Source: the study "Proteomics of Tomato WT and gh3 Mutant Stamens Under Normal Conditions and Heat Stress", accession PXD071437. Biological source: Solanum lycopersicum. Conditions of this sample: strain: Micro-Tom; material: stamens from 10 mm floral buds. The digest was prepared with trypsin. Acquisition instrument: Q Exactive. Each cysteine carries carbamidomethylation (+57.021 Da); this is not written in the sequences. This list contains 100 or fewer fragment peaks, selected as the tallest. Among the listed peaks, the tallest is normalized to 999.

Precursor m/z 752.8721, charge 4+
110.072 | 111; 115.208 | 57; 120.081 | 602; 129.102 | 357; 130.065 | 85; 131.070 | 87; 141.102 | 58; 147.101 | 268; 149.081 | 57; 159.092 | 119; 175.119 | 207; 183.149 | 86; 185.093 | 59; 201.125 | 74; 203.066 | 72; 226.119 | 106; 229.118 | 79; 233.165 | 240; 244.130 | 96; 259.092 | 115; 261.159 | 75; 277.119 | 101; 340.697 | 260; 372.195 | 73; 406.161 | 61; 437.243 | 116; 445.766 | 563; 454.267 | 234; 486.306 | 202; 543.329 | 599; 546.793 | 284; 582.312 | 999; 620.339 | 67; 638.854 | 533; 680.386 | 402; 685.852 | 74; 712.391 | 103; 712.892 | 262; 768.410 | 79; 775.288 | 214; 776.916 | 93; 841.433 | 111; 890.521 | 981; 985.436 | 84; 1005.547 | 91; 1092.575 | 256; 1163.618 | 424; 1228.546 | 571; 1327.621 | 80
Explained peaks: 175.12 -> y1+ +R; 486.31 -> y4+ +PTL; 543.33 -> y5+ +G; 680.39 -> y6+ +H; 340.70 -> y6++; 890.52 -> y8+ +PL; 445.77 -> y8++; 1005.55 -> y9+ +D; 1092.58 -> y10+ +S; 546.79 -> y10++; 1163.62 -> y11+ +A; 582.31 -> y11++; 638.85 -> y12++ +I; 712.39 -> y13++ +F; 776.92 -> y14++ +E; 841.43 -> y15++ +E; 244.13 -> b2+ +DK; 454.27 -> b4+ +PL; 1228.55 -> b11+; 1327.62 -> b12+ +V; 226.12 -> b2-H2O+; 437.24 -> b4-NH3+; 620.34 -> b6-H2O+; 185.09 -> int. PS; 201.13 -> int. VE-CO; 203.07 -> int. SD; 229.12 -> int. VE; 233.17 -> int. FI-CO; 259.09 -> int. EE; 261.16 -> int. FI; 277.12 -> int. EF; 406.16 -> int. EEF; 110.07 -> imm H; 120.08 -> imm F; 159.09 -> imm W
Interpretation: DKPLPSWSDSDVEEFIASDPLHGPTLR
Confidence: 0.98
Other contenders: none
Modifications: none
Elemental formula: C134H202N34O45
Theoretical neutral mass: 3007.4563 Da
Error: +1.0 ppm
Backbone bonds with an ion: 15 of 26
Protein match: Succinate dehydrogenase subunit 6, mitochondrial (LOC101262925, A0A3Q7HVT7)
Residues: 40-66
Precursor neutral mass: 3007.459 Da
Residues whose order the peaks leave open: D1-K2, P3-L4, P5-D11, P20-L21, P24-L26